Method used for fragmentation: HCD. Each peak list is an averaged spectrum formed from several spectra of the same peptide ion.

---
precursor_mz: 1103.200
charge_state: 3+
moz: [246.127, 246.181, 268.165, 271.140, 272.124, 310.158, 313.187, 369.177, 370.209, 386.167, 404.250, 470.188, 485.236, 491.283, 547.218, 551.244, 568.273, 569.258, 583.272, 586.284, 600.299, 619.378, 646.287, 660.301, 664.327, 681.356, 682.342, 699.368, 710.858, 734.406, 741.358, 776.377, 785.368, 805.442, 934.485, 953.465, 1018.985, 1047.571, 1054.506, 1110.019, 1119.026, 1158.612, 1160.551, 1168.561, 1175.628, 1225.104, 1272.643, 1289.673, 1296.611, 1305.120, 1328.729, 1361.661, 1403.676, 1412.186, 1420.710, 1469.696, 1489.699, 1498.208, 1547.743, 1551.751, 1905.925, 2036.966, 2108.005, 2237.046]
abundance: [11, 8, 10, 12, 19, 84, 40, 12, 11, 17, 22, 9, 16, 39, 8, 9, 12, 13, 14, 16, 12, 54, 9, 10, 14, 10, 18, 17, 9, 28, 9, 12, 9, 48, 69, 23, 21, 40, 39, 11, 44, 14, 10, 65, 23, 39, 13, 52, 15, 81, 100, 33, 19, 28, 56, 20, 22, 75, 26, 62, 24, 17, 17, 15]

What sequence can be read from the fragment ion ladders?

The neutral mass calculated from the precursor m/z 1103.200 and charge 3+ is 3306.578 Da.

y series (read from the C-terminus; start 19.018, water plus a proton):
y2 246.181: +227.163 = a gap consistent with K + V
y4 404.250: +158.069 = a gap consistent with A + S, or G + T
y5 491.283: +87.033 = S
y6 619.378: +128.095 = K
y7 734.406: +115.028 = D
y8 805.442: +71.036 = A
y9 934.485: +129.043 = E
y10 1047.571: +113.086 = L/I
y11 1175.628: +128.057 = Q
y12 1289.673: +114.045 = N
y13 1420.710: +131.037 = M
y14 1551.751: +131.041 = M
y15 1905.925: +354.174 = K(+226.08)
y16 2036.966: +131.041 = M
y17 2108.005: +71.039 = A
y18 2237.046: +129.041 = E
From the last y ion to the whole peptide (MH+): 1070.54 = a stretch that the mass alone does not identify

b ions read from the N-terminal end; the starting point is a proton (1.007):
b ion 313.187: +312.180 = a stretch that the mass alone does not identify
b ion 370.209: +57.022 = G
b ion 485.236: +115.027 = D
b ion 586.284: +101.048 = T
b ion 699.368: +113.084 = L/I

Across the two ladders, b 699.368 to the complement of y 2237.046: 372.18 = a stretch that the mass alone does not identify

Result: [312.180]GDTL[372.18]EAMK[+226.0776]MMNQLEADKS[158.069][227.163], incomplete where a mass is shown. Mass does not tell L from I, so L stands for either.

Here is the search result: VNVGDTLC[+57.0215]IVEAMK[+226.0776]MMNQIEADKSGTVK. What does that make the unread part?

312.180 = VNV (calculated 312.180)
372.18 = C[+57.0215]IV (calculated 372.183)
158.069 = GT (calculated 158.069)
227.163 = VK (calculated 227.163)
Calculated mass 3306.579 Da; observed 3306.578 Da.

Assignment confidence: 0.99
Ion assignments: y2 (246.181); int(NVG) (271.140); int(VGD) (272.124); b3 (313.187); b4 (370.209); int(NVGD) (386.167); y4 (404.250); b5 (485.236); y5 (491.283); b6-H2O (568.273); b6-NH3 (569.258); b6 (586.284); y6 (619.378); b7-H2O (681.356); b7-NH3 (682.342); b7 (699.368); y13 2+ (710.858); y7 (734.406); y14 2+ (776.377); y8 (805.442); y9 (934.485); y15 2+ (953.465); y16 2+ (1018.985); y10 (1047.571); y17 2+ (1054.506); y18-H2O 2+ (1110.019); y18 2+ (1119.026); y11-NH3 (1158.612); y19 2+ (1168.561); y11 (1175.628); y20 2+ (1225.104); y12-NH3 (1272.643); y12 (1289.673); y21-NH3 2+ (1296.611); y21 2+ (1305.120); y22 2+ (1361.661); y13-NH3 (1403.676); y23 2+ (1412.186); y13 (1420.710); y24 2+ (1469.696); y25-NH3 2+ (1489.699); y25 2+ (1498.208); y26 2+ (1547.743); y14 (1551.751); y15 (1905.925); y16 (2036.966); y17 (2108.005); y18 (2237.046)